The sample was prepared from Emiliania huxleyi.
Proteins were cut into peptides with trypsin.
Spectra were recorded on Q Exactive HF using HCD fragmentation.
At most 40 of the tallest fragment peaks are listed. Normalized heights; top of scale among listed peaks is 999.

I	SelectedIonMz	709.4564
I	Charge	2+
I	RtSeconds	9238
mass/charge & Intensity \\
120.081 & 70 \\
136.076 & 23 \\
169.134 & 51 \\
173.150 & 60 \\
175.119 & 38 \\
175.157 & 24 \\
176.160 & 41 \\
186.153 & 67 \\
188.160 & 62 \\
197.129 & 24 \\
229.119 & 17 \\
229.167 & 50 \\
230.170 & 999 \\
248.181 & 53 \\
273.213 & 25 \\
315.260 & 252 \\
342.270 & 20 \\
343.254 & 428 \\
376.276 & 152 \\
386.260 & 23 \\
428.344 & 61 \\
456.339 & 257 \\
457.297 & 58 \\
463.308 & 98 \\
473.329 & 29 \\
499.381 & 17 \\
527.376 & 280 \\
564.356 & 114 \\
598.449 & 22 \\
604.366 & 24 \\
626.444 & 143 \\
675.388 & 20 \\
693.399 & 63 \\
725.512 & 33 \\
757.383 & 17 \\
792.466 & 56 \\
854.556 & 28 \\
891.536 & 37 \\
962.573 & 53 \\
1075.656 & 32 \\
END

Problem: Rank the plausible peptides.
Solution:
* [TMT6plex]-LIAVVETSK[TMT6plex], 99%

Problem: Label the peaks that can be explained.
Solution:
229.12: int VE
230.17: intact tag
315.26: a1
343.25: b1
376.28: y1
428.34: a2
456.34: b2
463.31: y2
499.38: a3
527.38: b3
564.36: y3
598.45: a4
626.44: b4
675.39: y4-H2O
693.40: y4
725.51: b5
792.47: y5
854.56: b6
891.54: y6
962.57: y7
1075.66: y8

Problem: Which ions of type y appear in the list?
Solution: y1, y2, y3, y4, y5, y6, y7 and y8.

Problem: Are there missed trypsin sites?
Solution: None present.

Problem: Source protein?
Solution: Uncharacterized protein (EMIHUDRAFT_456186, R1DAG5), residues 14 to 22 (shared; other genes: 1).